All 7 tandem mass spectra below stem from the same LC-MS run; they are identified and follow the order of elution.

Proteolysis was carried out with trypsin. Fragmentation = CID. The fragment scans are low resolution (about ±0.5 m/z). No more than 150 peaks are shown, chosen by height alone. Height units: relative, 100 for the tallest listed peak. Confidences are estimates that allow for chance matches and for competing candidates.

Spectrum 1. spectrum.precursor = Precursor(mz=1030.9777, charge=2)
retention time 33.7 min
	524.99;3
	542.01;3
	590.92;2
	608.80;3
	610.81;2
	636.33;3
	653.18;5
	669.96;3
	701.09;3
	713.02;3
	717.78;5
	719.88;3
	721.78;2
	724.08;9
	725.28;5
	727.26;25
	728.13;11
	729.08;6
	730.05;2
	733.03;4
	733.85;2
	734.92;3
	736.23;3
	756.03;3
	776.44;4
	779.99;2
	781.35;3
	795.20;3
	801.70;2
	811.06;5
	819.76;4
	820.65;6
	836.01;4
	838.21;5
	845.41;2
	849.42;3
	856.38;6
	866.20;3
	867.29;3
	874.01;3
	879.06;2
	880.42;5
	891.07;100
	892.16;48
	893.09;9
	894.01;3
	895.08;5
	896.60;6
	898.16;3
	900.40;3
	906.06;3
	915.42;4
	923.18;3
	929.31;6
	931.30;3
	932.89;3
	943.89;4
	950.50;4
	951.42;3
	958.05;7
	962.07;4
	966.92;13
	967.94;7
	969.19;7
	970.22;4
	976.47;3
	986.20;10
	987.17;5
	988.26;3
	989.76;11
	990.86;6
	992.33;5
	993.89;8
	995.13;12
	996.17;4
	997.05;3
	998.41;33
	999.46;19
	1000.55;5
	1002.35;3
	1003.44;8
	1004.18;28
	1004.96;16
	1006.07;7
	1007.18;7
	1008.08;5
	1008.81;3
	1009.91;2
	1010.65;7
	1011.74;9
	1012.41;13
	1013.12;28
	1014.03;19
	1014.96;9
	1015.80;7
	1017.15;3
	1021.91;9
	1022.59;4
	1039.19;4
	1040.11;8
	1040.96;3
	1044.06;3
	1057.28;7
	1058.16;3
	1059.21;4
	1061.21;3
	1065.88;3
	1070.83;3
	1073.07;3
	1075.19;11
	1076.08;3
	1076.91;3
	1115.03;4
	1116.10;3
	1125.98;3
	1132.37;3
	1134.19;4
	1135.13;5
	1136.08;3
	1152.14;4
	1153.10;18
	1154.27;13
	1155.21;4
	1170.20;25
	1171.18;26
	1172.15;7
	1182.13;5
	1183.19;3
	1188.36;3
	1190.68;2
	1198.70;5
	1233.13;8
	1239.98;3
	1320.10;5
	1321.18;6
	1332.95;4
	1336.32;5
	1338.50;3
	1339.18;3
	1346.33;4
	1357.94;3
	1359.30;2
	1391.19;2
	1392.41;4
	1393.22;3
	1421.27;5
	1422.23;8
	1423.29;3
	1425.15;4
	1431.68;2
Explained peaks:
891.07 → y(8)
1004.18 → y(9) +L
1075.19 → y(10) +A
966.92 → y(19)²⁺
542.01 → b(5)
986.20 → b(10)
1170.20 → b(12) +AL
524.99 → b(5)-NH3
724.08 → b(7)-NH3
811.06 → b(8)-NH3
898.16 → b(9)-NH3
1040.11 → b(11)-NH3
1021.91 → parent-H2O²⁺
725.28 → b(7)-NH3 13C
892.16 → y(8) 13C
1040.96 → b(11)-NH3 13C
1076.08 → y(10) 13C
Suggested sequence: QIDNAQASSAALPSTNDDSR - high
Theoretical neutral mass: 2059.9407 Da; Error: +0.1 ppm; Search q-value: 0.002

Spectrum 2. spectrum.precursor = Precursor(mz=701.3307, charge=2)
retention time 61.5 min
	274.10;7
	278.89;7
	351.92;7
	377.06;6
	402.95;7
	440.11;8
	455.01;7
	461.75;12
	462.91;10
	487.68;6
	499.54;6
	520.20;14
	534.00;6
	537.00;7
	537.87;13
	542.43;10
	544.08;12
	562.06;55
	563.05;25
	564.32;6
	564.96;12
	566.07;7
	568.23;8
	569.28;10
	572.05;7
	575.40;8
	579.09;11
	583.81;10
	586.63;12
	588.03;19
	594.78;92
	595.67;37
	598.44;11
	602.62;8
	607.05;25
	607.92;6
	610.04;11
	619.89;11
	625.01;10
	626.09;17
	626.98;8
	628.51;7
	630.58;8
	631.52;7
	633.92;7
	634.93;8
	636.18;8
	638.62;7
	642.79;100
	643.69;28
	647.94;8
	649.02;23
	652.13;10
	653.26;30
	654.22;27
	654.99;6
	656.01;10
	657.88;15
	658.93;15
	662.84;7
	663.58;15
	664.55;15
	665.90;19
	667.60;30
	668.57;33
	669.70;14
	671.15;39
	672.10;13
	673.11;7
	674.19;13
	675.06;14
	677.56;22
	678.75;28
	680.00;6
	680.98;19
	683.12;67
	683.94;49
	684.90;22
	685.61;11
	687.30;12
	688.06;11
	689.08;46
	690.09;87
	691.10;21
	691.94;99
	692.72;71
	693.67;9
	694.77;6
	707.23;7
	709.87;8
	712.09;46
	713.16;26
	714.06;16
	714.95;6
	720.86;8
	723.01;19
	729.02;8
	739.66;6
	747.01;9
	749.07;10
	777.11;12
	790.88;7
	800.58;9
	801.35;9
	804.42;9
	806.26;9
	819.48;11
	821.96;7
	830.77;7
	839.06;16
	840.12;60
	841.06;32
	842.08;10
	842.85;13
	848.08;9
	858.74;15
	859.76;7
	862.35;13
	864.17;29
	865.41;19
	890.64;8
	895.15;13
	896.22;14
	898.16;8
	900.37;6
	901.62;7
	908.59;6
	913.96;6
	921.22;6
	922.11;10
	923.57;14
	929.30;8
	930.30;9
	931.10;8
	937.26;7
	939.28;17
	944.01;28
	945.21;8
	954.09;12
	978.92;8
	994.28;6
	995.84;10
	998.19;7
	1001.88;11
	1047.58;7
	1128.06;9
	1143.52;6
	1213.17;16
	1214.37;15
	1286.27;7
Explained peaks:
351.92 → y(3) +YAV
625.01 → y(6) +SGE
712.09 → y(7) +S
840.12 → y(8) +Q
562.06 → b(5)
690.09 → b(6) +Q
777.11 → b(7) +S
864.17 → b(8) +S
921.22 → b(9) +G
607.05 → y(6)-H2O
544.08 → b(5)-H2O
534.00 → a(5)
691.94 → parent-H2O²⁺
563.05 → b(5) 13C
607.92 → y(6)-H2O 13C
691.10 → b(6) 13C
713.16 → y(7) 13C
841.06 → y(8) 13C
Suggested sequence: VDSFIQSSGEYAV - high
Theoretical neutral mass: 1400.6460 Da; Error: +0.6 ppm; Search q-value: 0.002

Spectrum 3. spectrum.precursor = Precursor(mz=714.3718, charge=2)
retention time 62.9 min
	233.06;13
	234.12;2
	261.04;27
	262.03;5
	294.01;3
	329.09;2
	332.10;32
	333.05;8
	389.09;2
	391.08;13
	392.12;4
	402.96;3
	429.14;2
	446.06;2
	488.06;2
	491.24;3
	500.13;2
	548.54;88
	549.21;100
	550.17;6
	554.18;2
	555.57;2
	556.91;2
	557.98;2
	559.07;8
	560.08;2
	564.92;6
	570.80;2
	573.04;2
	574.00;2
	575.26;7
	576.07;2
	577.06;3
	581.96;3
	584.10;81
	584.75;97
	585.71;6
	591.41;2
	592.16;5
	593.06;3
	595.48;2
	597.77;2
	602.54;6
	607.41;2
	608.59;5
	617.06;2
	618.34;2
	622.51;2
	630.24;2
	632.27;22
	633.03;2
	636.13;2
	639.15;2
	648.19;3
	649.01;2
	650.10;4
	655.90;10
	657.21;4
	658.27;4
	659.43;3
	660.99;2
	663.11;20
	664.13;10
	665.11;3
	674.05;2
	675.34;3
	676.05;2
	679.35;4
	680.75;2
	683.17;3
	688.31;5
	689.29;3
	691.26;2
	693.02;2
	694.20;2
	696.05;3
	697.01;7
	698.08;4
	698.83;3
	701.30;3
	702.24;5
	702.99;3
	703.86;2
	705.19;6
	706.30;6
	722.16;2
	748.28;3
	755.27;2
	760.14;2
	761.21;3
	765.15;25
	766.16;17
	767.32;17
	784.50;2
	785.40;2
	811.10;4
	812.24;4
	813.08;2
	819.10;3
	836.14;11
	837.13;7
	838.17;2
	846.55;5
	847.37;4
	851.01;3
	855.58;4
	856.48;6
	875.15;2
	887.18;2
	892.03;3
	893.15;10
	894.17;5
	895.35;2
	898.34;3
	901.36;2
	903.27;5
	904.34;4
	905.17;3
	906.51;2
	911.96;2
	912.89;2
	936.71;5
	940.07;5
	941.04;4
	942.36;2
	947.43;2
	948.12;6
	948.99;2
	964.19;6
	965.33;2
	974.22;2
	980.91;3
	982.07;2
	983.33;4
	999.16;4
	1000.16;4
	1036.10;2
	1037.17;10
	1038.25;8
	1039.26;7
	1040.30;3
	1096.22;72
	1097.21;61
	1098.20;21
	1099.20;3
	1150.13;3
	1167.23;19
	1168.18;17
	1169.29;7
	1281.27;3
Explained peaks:
294.01 → y(2) +FK
391.08 → y(3) +P
765.15 → y(6) +PNY
836.14 → y(7) +A
1096.22 → y(9) +PY
549.21 → y(9)²⁺
1167.23 → y(10) +A
584.75 → y(10)²⁺
261.04 → b(2) +LF
332.10 → b(3) +A
592.16 → b(5) +PY
663.11 → b(6) +A
760.14 → b(7) +P
1037.17 → b(9) +NY
233.06 → a(2)
392.12 → y(3) 13C
664.13 → b(6) 13C
837.13 → y(7) 13C
1097.21 → y(9) 13C
1168.18 → y(10) 13C
Suggested sequence: LFAPYAPNYPFK - very high
Theoretical neutral mass: 1426.7285 Da; Error: +0.4 ppm; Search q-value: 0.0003

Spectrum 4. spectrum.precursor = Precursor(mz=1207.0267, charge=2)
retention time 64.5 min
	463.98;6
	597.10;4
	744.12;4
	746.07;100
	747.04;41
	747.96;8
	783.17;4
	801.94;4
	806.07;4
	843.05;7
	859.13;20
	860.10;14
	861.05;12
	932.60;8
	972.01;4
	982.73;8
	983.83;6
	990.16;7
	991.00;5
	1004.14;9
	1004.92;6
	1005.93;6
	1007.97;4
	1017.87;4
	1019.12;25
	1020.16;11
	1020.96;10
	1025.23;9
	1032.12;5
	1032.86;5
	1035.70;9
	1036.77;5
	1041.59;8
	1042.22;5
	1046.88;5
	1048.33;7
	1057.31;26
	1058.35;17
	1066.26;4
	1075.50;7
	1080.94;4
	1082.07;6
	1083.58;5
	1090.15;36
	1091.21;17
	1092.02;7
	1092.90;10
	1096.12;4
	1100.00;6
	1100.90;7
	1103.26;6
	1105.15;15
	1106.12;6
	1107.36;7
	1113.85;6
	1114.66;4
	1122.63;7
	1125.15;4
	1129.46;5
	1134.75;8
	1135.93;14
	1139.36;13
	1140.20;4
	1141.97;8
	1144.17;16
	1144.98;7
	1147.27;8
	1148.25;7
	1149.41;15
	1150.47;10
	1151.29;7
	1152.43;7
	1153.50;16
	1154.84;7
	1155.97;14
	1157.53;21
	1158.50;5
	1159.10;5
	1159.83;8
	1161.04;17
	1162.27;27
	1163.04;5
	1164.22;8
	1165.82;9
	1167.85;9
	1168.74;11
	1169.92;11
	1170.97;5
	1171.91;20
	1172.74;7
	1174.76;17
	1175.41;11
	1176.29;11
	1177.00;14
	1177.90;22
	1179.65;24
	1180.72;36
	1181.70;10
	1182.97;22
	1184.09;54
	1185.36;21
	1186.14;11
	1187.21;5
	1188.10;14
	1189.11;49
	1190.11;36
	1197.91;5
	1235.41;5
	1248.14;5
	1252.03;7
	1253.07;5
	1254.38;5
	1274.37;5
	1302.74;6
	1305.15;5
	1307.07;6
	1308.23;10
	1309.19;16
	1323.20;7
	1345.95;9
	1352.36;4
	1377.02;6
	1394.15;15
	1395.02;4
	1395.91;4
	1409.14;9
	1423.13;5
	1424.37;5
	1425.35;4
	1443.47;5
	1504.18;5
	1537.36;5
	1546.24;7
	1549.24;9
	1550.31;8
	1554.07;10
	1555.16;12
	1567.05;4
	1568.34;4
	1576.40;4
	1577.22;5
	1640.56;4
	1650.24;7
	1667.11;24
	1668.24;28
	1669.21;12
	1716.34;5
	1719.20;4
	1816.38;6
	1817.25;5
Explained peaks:
463.98 → y(3) +EC[Carbamidomethyl]R
746.07 → y(6) +PAN
859.13 → y(7) +L
1019.12 → y(8) +C[Carbamidomethyl]
1090.15 → y(9) +A
1161.04 → y(10) +A
1308.23 → y(11) +F
1057.31 → y(18)²⁺
597.10 → b(6)
990.16 → b(9) +TYE
1105.15 → b(10) +D
1323.20 → b(12) +FA
1394.15 → b(13) +A
1144.17 → y(10)-NH3
843.05 → b(8)-H2O
747.04 → y(6) 13C
860.10 → y(7) 13C
991.00 → b(9) 13C
1020.16 → y(8) 13C
1091.21 → y(9) 13C
1106.12 → b(10) 13C
1144.98 → y(10)-NH3 13C
1395.02 → b(13) 13C
Suggested sequence: LGEPAETYEDFAAC[Carbamidomethyl]LPANEC[Carbamidomethyl]R - very high
Theoretical neutral mass: 2412.0362 Da; Error: +1.1 ppm; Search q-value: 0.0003

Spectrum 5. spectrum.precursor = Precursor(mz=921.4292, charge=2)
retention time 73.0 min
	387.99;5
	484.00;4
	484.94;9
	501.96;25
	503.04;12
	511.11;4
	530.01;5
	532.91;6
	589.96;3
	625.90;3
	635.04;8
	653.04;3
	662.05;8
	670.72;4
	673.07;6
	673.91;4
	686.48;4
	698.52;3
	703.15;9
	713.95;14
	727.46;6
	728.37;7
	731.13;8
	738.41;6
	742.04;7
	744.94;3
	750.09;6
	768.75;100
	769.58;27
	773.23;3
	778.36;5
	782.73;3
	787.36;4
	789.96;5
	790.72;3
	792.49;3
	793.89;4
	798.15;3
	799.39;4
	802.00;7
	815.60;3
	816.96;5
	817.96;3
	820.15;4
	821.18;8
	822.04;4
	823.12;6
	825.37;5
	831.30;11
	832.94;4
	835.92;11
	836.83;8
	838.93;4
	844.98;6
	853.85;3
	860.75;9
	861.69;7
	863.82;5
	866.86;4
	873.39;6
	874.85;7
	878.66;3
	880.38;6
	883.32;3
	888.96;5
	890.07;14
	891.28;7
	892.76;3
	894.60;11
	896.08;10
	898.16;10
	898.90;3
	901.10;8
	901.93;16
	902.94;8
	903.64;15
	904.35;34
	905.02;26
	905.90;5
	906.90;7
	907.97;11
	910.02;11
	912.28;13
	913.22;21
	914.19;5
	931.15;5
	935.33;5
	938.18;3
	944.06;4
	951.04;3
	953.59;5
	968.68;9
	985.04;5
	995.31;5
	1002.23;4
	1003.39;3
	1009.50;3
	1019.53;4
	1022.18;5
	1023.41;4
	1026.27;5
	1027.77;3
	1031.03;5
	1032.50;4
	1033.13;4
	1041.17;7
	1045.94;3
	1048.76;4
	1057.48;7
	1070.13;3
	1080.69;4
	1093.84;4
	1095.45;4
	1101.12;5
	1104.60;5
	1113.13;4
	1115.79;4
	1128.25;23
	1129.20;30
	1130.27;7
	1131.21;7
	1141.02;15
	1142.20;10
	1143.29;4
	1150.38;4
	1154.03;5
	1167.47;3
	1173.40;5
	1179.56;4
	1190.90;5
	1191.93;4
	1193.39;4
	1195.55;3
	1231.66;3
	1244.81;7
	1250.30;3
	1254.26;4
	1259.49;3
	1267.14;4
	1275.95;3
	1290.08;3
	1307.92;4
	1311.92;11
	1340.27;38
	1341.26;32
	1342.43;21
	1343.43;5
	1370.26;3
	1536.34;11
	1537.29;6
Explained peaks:
635.04 → y(5)
821.18 → y(6) +W
1128.25 → y(9) +PPI
1340.27 → y(11) +PD
387.99 → b(4)
501.96 → b(5) +N
713.95 → b(7) +PD
907.97 → b(9) +PP
1536.34 → b(14)
484.94 → b(5)-NH3
890.07 → b(9)-H2O
912.28 → parent-H2O²⁺
503.04 → b(5) 13C
822.04 → y(6) 13C
1341.26 → y(11) 13C
1537.29 → b(14) 13C
Suggested sequence: DSNANPDPPIWSEIMR - very high
Theoretical neutral mass: 1840.8414 Da; Error: +1.3 ppm; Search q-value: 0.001

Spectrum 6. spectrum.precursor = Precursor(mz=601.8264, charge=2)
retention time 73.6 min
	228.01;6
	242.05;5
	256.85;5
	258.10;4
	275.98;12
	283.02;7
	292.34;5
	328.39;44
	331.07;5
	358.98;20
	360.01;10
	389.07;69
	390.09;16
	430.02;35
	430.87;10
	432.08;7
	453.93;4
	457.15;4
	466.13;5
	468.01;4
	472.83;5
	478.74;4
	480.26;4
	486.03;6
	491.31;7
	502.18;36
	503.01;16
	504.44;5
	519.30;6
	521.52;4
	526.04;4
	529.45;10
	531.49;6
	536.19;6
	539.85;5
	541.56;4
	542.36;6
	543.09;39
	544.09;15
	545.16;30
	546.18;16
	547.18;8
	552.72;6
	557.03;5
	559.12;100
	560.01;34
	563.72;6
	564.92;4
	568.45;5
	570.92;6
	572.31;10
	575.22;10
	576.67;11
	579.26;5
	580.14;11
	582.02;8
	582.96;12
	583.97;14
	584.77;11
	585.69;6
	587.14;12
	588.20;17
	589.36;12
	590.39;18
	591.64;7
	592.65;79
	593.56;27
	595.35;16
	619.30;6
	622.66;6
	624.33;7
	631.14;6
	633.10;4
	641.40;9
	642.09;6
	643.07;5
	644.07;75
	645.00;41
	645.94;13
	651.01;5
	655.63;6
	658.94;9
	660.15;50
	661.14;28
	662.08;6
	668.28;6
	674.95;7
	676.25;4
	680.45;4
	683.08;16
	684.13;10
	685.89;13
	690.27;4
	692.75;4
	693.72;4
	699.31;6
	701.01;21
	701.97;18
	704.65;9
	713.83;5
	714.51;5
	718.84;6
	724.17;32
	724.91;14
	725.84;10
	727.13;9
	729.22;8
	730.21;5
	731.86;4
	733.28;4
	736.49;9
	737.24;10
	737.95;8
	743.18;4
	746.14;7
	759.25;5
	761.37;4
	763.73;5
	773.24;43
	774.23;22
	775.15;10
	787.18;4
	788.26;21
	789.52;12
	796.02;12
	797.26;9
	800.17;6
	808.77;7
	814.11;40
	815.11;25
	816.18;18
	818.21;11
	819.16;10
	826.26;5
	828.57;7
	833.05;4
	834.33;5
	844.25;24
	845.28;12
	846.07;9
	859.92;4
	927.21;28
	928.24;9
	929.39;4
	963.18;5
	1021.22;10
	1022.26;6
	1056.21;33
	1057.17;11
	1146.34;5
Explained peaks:
275.98 → y(2) +EK
389.07 → y(3) +L
502.18 → y(4) +I
559.12 → y(5) +G
660.15 → y(6) +T
773.24 → y(7) +L
844.25 → y(8) +A
545.16 → y(10)²⁺ +NM
228.01 → b(2) +[Acetyl]-AN
358.98 → b(3) +M
430.02 → b(4) +A
543.09 → b(5) +L
644.07 → b(6) +T
701.01 → b(7) +G
814.11 → b(8) +I
927.21 → b(9) +L
1056.21 → b(10) +E
826.26 → y(8)-H2O
526.04 → b(5)-NH3
683.08 → b(7)-H2O
592.65 → parent-H2O²⁺
390.09 → y(3) 13C
430.87 → b(4) 13C
503.01 → y(4) 13C
544.09 → b(5) 13C
560.01 → y(5) 13C
645.00 → b(6) 13C
661.14 → y(6) 13C
774.23 → y(7) 13C
815.11 → b(8) 13C
845.28 → y(8) 13C
928.24 → b(9) 13C
1057.17 → b(10) 13C
Suggested sequence: [Acetyl]-ANMALTGILEK - very high
Theoretical neutral mass: 1201.6377 Da; Error: +0.5 ppm; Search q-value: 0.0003

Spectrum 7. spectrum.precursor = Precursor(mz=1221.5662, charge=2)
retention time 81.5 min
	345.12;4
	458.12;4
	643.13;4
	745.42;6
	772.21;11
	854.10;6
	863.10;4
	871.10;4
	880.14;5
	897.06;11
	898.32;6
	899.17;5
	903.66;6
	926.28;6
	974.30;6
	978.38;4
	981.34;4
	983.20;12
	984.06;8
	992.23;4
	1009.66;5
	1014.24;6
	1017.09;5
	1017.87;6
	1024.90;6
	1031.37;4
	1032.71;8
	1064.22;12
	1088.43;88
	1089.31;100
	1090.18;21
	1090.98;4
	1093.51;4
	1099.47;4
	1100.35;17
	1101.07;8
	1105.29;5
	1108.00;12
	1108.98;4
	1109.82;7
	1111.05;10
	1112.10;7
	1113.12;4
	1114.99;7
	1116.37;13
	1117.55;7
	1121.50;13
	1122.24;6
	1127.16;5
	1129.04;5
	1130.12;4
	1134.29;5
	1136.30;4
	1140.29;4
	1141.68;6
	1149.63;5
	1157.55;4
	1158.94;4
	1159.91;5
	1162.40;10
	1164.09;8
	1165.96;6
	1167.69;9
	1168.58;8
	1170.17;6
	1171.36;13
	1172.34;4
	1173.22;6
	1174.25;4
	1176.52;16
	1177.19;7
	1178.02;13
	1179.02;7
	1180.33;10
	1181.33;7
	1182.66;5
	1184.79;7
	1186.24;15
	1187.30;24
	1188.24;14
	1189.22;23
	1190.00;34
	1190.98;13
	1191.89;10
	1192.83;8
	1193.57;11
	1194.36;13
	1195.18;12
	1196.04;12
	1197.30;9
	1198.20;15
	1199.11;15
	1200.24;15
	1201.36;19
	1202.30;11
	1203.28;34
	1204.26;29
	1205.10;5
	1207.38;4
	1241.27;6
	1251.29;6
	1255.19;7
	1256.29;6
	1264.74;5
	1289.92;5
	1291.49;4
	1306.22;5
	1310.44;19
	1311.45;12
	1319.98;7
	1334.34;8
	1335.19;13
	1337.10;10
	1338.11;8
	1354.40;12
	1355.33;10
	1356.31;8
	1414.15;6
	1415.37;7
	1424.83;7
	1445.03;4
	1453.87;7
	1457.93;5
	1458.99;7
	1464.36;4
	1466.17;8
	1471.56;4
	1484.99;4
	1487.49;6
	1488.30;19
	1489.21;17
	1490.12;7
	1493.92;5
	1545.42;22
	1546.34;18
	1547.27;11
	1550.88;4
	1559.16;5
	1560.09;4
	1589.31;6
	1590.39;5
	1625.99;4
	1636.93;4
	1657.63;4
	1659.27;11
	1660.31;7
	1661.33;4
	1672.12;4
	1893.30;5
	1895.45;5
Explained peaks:
345.12 → y(3) +GIR
458.12 → y(4) +L
643.13 → y(6) +NA
772.21 → y(7) +E
1031.37 → y(9) +C[Carbamidomethyl]V
1088.43 → y(10) +G
1187.30 → y(11) +V
1334.34 → y(12) +F
1545.42 → y(14) +PN
1064.22 → y(19)²⁺
897.06 → b(8)
1108.00 → b(10) +PN
1255.19 → b(11) +F
1354.40 → b(12) +V
1014.24 → y(9)-NH3
880.14 → b(8)-NH3
1895.45 → b(17)-H2O
1108.98 → b(10) 13C
1188.24 → y(11) 13C
1256.29 → b(11) 13C
1355.33 → b(12) 13C
1546.34 → y(14) 13C
Suggested sequence: ANEYASM[Oxidation]NPNFVGC[Carbamidomethyl]VENALGIR - high
Theoretical neutral mass: 2441.1104 Da; Error: +3.1 ppm; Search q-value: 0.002